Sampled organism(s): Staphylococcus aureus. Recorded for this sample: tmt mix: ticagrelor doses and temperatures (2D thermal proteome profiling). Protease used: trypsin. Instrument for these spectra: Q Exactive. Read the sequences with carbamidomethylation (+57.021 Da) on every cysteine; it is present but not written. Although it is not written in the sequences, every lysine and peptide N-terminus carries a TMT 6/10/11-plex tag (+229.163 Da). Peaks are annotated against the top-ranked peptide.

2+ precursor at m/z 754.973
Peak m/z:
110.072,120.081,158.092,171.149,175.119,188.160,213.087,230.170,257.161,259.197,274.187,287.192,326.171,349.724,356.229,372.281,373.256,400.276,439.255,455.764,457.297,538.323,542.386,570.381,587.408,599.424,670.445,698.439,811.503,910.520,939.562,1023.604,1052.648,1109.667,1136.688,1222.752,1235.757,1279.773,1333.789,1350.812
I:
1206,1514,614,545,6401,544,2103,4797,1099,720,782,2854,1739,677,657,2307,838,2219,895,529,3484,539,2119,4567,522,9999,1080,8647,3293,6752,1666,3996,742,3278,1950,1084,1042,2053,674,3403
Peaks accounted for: 158.092 y_1-NH3+, 175.119 y_1+, 213.087 PD internal, 230.170 whole tag, 257.161 y_2-NH3+, 259.197 a_1+, 274.187 y_2+, 287.192 b_1+, 326.171 PDL internal, 356.229 y_3-NH3+, 372.281 a_2+, 373.256 y_3+, 400.276 b_2+, 439.255 PDLI internal, 457.297 b_3+, 538.323 PDLIV internal, 542.386 a_4+, 570.381 b_4+, 599.424 y_5+, 670.445 a_5+, 698.439 b_5+, 811.503 y_7+, 910.520 b_7+, 939.562 y_8+, 1023.604 b_8+, 1052.648 y_9+, 1109.667 y_10+, 1136.688 b_9+, 1222.752 y_11+, 1235.757 b_10+
Interpretation: GLGIQPDLIVVR (prob. 99%)
Calculated monoisotopic mass: 1507.9289 Da; Backbone bonds with an ion: 10 of 11; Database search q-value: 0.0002; From protein: CTP synthase (pyrG, P65923); Residues: 201-212; Precursor neutral mass: 1507.931 Da; Order taken from the database: P6-D7